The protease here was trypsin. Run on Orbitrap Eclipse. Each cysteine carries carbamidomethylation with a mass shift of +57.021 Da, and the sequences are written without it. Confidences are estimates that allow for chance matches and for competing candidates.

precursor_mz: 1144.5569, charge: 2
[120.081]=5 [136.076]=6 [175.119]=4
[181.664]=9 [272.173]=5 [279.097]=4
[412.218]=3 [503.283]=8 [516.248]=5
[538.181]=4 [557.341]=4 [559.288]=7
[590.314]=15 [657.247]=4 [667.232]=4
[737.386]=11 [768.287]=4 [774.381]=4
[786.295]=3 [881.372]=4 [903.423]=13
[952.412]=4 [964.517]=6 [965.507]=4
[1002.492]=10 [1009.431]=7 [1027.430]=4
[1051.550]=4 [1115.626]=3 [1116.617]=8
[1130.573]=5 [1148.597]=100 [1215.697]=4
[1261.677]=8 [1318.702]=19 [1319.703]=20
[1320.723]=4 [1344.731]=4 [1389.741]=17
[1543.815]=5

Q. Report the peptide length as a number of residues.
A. 23 residues in total.

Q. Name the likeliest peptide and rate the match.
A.
* SDYDGFTLAGIPSGGLFSGAEVK [0.99]

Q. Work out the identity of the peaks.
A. 503.28: y5, 590.31: y6 +S, 737.39: y7 +F, 964.52: y10 +GGL, 1051.55: y11 +S, 1148.60: y12 +P, 1261.68: y13 +I, 1318.70: y14 +G, 1389.74: y15 +A, 538.18: b5, 786.30: b7 +FT, 1027.43: b10 +LAG, 1130.57: y12-H2O, 667.23: b6-H2O, 768.29: b7-H2O, 881.37: b8-H2O, 952.41: b9-H2O, 1009.43: b10-H2O, 279.10: DY internal, 412.22: PSGGL internal, 559.29: PSGGLF internal, 120.08: immonium F, 136.08: immonium Y, 1319.70: y14 iso1